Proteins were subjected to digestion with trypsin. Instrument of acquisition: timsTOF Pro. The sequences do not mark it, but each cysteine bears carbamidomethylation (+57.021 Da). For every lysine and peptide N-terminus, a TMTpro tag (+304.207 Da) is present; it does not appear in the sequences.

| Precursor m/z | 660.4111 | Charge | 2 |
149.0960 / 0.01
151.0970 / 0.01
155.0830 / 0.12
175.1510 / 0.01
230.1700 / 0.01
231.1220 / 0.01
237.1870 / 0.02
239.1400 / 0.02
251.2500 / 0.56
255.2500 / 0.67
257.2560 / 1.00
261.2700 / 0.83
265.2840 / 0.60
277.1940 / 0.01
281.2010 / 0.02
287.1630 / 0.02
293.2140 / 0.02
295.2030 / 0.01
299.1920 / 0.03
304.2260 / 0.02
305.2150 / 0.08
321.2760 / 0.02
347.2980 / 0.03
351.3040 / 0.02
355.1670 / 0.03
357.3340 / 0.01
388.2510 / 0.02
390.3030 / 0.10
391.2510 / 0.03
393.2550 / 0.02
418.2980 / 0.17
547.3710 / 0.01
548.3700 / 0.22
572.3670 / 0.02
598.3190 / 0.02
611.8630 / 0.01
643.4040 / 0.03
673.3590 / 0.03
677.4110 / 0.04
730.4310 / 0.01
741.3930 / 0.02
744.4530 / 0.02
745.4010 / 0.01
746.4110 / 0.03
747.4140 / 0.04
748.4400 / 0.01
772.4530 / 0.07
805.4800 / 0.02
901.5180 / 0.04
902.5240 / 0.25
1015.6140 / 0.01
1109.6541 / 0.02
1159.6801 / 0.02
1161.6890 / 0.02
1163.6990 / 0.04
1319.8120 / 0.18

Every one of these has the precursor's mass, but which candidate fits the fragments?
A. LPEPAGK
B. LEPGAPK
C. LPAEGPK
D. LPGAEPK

Answer: D
The counts of b and y ions that match are 3 for A, 4 for B, 5 for C and 9 for D.

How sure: 0.98
Labelled peaks:
- y6, 902.52
- y2, 548.37
- prec, 1319.81
- b1, 418.30
- a1, 390.30
- whole tag, 305.22
- b5, 772.45
- y3, 677.41
- b4, 643.40
- b3, 572.37
- y5, 805.48
- a5, 744.45
- y4, 748.44
- y4-H2O, 730.43